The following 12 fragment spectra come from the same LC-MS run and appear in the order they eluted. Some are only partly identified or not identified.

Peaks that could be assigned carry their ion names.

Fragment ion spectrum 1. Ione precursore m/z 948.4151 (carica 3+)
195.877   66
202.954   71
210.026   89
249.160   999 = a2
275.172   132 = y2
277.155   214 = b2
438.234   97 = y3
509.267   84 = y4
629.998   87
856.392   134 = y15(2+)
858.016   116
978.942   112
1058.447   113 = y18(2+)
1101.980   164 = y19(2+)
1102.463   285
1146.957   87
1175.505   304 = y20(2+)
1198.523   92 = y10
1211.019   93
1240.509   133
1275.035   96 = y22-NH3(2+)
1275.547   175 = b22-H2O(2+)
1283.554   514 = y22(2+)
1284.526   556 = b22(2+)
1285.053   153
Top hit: YISEFSC(+57.02)DEGKKEASNC(+57.02)AQEAYQK as its M+1 isotope
Est. probability: 90%
Other candidates: nothing close
Molecular formula: C119H180N32O45S2
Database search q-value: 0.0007

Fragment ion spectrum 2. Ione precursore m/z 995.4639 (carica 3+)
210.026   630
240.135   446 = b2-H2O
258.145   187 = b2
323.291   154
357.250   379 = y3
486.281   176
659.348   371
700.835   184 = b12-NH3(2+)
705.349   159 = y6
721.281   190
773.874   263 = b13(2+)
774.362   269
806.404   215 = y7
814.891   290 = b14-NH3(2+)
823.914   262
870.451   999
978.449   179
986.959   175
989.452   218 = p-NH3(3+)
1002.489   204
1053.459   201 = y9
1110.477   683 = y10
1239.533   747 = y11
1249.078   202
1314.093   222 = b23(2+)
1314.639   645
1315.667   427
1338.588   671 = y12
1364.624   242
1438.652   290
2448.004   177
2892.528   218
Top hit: EKTETQEESLNKEVVEGC(+57.02)STGMC(+57.02)PLK as its M+1 isotope
Est. probability: 55%
Other candidates: EKTETQEESLN(+0.98)KEVVEGC(+57.02)STGMC(+57.02)PLK (confidence 30%); EKTETQ(+0.98)EESLNKEVVEGC(+57.02)STGMC(+57.02)PLK (confidence 5%)
Either deamidation, or the instrument picked a heavier isotope.

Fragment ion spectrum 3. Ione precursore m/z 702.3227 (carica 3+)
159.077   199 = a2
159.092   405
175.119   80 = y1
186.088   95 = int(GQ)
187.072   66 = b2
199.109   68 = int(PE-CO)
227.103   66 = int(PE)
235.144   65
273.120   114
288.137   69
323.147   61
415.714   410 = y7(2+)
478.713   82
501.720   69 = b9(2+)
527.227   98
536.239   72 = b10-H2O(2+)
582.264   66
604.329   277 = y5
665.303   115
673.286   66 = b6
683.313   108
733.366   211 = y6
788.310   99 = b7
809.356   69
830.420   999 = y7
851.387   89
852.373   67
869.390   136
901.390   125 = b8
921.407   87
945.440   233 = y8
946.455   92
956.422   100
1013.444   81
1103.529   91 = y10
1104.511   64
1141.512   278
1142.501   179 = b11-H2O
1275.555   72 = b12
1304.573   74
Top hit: N(+0.98)ADNKEDLTSADPEGQIMR
Est. probability: 75%
Other candidates: NADN(+0.98)KEDLTSADPEGQIMR (confidence 25%)
The doubt is over which residue is modified.

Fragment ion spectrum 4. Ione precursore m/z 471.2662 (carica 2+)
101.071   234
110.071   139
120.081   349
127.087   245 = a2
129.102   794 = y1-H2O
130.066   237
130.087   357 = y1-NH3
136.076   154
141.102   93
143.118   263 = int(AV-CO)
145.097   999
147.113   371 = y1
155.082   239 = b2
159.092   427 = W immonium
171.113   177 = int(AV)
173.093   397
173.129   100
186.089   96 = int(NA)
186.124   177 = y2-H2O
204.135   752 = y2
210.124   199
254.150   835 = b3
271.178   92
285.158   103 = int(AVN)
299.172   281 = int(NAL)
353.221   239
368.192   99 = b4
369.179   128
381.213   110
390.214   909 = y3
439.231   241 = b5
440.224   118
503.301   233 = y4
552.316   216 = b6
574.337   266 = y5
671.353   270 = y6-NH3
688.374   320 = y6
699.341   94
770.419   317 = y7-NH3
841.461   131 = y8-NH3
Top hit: T(-18.01)AVNALWGK
Est. probability: 75%
Other candidates: nothing close

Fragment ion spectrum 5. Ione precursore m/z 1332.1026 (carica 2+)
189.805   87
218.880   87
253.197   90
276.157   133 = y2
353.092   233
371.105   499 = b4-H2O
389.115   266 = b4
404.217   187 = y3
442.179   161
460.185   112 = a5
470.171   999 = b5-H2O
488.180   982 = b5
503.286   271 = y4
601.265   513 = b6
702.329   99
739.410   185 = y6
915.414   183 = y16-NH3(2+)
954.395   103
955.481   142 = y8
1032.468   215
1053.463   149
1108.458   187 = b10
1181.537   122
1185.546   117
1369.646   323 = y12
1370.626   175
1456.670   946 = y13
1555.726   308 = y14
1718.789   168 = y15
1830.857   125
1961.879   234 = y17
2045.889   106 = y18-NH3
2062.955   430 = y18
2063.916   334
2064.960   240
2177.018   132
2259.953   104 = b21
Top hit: C(+39.99)GSTVITDQYVSGQDNSEHVVQEK
Est. probability: 70%
Other candidates: nothing close

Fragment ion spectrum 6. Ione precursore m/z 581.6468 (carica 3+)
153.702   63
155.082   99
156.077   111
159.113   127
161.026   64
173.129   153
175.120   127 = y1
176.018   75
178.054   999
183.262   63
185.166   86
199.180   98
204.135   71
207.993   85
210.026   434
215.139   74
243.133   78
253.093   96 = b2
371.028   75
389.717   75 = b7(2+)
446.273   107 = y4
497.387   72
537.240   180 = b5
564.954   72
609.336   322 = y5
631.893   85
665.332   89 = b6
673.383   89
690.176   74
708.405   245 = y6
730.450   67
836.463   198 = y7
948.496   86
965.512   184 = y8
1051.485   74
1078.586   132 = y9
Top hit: HN(+0.98)GNLKLEQVYSIAR
Est. probability: 98%
Other candidates: nothing close
Molecular formula: C76H123N23O24
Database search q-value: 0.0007

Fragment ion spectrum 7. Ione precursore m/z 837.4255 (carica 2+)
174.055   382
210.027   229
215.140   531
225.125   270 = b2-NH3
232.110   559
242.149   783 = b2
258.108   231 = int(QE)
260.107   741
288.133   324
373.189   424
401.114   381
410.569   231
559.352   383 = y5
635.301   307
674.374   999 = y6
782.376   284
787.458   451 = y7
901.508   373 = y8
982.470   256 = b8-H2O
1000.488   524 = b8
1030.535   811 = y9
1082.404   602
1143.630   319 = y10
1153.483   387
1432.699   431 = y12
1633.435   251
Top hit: IQEC(+57.02)IENIN(+0.98)GEIIK
Est. probability: 99%
Other candidates: nothing close
Molecular formula: C71H120N18O26S
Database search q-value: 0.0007

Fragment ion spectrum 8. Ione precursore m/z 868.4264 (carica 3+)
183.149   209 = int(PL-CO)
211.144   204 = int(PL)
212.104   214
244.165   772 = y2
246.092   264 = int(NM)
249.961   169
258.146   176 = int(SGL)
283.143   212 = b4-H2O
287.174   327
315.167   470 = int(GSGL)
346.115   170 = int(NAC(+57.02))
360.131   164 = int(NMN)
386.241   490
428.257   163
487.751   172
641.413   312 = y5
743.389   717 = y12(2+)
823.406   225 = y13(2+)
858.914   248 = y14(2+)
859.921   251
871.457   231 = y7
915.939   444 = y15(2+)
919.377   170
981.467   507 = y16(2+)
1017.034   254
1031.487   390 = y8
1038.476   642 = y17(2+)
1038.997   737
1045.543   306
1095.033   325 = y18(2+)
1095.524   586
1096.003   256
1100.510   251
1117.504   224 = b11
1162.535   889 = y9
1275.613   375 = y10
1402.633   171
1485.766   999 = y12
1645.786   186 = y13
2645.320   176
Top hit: VGSGLLNMNAC(+57.02)PLIMC(+57.02)DDQRIPK as its M+1 isotope
Est. probability: 99%
Other candidates: nothing close
Molecular formula: C108H184N32O34S4
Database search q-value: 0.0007

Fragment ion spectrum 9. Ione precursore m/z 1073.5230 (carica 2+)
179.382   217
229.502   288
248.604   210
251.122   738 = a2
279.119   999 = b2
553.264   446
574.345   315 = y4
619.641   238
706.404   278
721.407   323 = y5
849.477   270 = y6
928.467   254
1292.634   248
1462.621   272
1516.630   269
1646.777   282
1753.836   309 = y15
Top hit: MFIGSTSEDNTLQFWQLK as its M+1 isotope
Est. probability: 90%
Other candidates: nothing close
Molecular formula: C97H145N23O30S
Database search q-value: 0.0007

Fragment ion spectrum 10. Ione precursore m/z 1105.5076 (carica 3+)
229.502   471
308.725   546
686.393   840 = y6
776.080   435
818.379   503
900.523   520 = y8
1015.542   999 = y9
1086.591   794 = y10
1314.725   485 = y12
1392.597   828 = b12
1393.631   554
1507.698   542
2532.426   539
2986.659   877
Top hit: GC(+57.02)DTRFDVDNLVDMC(+57.02)NSDLADTIGNLVQR as its M+1 isotope
Est. probability: 60%
Other candidates: nothing close

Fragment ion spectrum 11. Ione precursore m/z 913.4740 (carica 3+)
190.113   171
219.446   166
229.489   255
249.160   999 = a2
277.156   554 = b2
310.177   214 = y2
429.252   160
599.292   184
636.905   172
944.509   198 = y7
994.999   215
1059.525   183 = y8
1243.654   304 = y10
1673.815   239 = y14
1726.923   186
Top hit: YIINFVSNLDTDVLADTKEYIYK as its M+1 isotope
Est. probability: 85%
Other candidates: nothing close
Molecular formula: C127H193N27O40
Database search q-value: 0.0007

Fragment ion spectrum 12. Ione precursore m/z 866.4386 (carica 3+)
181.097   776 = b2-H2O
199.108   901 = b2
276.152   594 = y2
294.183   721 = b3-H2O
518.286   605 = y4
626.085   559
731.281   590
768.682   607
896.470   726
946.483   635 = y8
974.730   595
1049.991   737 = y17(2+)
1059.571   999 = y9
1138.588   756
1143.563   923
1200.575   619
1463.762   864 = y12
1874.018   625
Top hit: PTISVYEDDLFEKLGEEIIEEK as its M+1 isotope
Est. probability: 90%
Other candidates: nothing close
Molecular formula: C117H182N24O42
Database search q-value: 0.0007

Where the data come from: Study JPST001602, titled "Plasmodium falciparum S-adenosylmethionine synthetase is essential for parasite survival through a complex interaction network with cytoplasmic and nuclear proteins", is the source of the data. Sample conditions: organism: Plasmodium falciparum; strain: NF54; extract: streptavidin pull-down of biotinylated proteins; method: nanoLC-MS/MS Orbitrap Exploris 480 DDA positive mode. Proteins were cut into peptides with trypsin. Fragmentation mode: HCD.